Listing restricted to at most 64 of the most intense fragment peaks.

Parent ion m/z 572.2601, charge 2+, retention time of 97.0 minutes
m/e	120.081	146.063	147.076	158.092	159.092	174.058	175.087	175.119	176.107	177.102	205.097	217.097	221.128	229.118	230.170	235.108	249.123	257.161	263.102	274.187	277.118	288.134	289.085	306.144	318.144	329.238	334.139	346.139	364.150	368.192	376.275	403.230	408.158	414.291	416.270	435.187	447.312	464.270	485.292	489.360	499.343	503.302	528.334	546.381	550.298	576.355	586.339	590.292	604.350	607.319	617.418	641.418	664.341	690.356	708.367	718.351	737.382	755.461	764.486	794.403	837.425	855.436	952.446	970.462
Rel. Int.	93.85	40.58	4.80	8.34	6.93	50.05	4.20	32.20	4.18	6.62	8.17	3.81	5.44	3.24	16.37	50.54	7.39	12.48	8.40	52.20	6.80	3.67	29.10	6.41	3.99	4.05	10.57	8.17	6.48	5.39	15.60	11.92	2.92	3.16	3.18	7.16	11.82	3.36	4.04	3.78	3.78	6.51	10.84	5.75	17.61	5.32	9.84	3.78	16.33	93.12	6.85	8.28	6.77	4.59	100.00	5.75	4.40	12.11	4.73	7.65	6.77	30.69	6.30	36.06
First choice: (ac)-MDFTGFEVR (very high)
PTMs: acetylation on the N-terminus | Cleavages seen: 8 of 8 | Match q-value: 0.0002 | Precursor neutral mass: 1142.506 Da
Assigned peaks:
708.367 y6
120.081 imm F
607.319 y5
274.187 y2
235.108 internal DF-CO
174.058 b1
146.063 a1
970.462 y8
175.119 y1
855.436 y7
289.085 b2
550.298 y4
257.161 y2-NH3
403.230 y3
334.139 internal GFE
263.102 internal DF
158.092 y1-NH3
205.097 internal GF
346.139 internal DFT-H2O
249.123 internal FT
435.187 internal TGFE
277.118 internal FE
837.425 y7-H2O
177.102 internal GF-CO
364.150 internal DFT
306.144 internal FTG
952.446 y8-H2O
221.128 internal FT-CO
690.356 y6-H2O
590.292 y5-NH3
288.134 internal FTG-H2O
229.118 internal EV
408.158 a3

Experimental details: Source species: Drosophila melanogaster. Conditions of this sample: run type: fraction series; strain: w1118; material: thorax (skeletal muscle), male; mixed conditions: age 1 week and 8 weeks; fraction: 12. Digestion protease: trypsin. The mass spectrometer used was Orbitrap Fusion, with HCD as the fragmentation method.